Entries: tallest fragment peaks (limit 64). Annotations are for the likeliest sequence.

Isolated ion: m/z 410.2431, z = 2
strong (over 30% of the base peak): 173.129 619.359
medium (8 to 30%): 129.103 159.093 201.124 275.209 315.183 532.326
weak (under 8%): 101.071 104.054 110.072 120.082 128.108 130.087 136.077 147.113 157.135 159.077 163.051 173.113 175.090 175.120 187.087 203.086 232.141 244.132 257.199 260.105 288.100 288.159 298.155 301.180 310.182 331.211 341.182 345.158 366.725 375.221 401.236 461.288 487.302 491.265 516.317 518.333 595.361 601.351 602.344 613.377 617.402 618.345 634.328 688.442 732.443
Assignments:
147.11 → y1 +K
275.21 → y2 +K
461.29 → y3 +W
532.33 → y4 +A
619.36 → y5 +S
310.18 → y5++
732.44 → y6 +L
366.73 → y6++
201.12 → b2 +SL
288.16 → b3 +S
129.10 → y1-H2O
130.09 → y1-NH3
257.20 → y2-H2O
601.35 → y5-H2O
301.18 → y5-H2O++
341.18 → b4-H2O
173.13 → a2
401.24 → precursor-H2O++
159.08 → int(SA)
315.18 → int(WK)
345.16 → int(SAW)
159.09 → imm W
Sequence: SLSAWKK, 0.99
PTMs: none | Theoretical neutral mass: 818.4650 Da | Intensity explained: 81% | Bond coverage: 6 of 6 | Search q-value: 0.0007 | Source protein: RmlC-like jelly roll fold (DEACI_1333, A0A8S0XBB3) | Protein positions: 195-201 | Organism: Acididesulfobacillus acetoxydans | Observed mass: 818.472 Da

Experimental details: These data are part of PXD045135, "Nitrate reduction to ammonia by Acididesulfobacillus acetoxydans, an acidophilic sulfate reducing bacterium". The specimen is from Acididesulfobacillus acetoxydans. The sample: strain: DSM 29876; material: cells; medium: anoxic basal medium with glycerol and yeast extract; time: mid-exponential phase; treatment: sulfate as electron acceptor (20 mM sulfate). The protease here was trypsin. Recorded with HCD fragmentation (instrument: Orbitrap Exploris 480).